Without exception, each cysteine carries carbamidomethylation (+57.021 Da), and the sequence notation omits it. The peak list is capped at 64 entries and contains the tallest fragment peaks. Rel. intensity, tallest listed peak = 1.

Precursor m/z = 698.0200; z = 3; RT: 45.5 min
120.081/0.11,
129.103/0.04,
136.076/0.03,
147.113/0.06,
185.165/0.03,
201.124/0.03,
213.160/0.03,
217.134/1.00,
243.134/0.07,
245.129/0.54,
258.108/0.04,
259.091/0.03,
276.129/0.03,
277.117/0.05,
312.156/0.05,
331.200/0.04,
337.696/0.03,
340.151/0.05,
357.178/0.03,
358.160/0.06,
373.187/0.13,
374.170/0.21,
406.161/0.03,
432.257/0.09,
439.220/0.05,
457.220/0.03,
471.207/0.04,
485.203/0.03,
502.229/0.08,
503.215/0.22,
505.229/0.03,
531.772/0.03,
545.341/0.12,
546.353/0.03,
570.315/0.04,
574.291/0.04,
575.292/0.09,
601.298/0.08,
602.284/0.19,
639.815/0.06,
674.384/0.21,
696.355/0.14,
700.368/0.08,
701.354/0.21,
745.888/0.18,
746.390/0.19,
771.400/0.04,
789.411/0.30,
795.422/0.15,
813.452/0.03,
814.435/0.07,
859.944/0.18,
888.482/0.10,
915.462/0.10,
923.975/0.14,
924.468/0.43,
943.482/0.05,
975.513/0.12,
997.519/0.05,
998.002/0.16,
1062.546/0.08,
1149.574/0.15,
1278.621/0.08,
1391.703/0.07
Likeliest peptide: PFQ[+0.9840]EVVLESSSVDELREK (confidence 0.99)
Elemental formula: C91H146N22O34; Precursor error: +0.5 ppm; Explained intensity: 86%; Bond coverage: 16 of 17; Protein match: Ubiquitin carboxyl-terminal hydrolase 47 (USP47, Q96K76); Taxon: Homo sapiens; Residues whose order the peaks leave open: R16-E17
Matched peaks:
217.134,a2+
245.129,b2+
924.468,y16++
789.411,y6+
503.215,b4+
374.170,b3+
674.384,y5+
701.354,b6+
746.390,y13++ iso1
602.284,b5+
745.888,y13++
859.944,y15++
998.002,y17++
1149.574,y10+
795.422,y14++
696.355,y12++
545.341,y4+
975.513,y8+
120.081,immonium F
915.462,y16-H2O++
888.482,y7+
575.292,y10++
432.257,y3+
1278.621,y11+
1062.546,y9+
243.134,internal-LE
814.435,b7+
1391.703,y12+
358.160,internal-Q[+0.9840]EV
639.815,y11++
147.113,y1+
340.151,internal-Q[+0.9840]EV-H2O
943.482,b8+
277.117,internal-FQ[+0.9840]
129.103,y1-H2O+
574.291,a5+
771.400,y6-H2O+
213.160,internal-VL
337.696,y5++
505.229,internal-FQ[+0.9840]EV
185.165,internal-VL-CO
485.203,b4-H2O+
406.161,internal-FQ[+0.9840]E
531.772,y9++
259.091,internal-Q[+0.9840]E

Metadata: The sample was prepared from Homo sapiens. The data were collected using HCD fragmentation.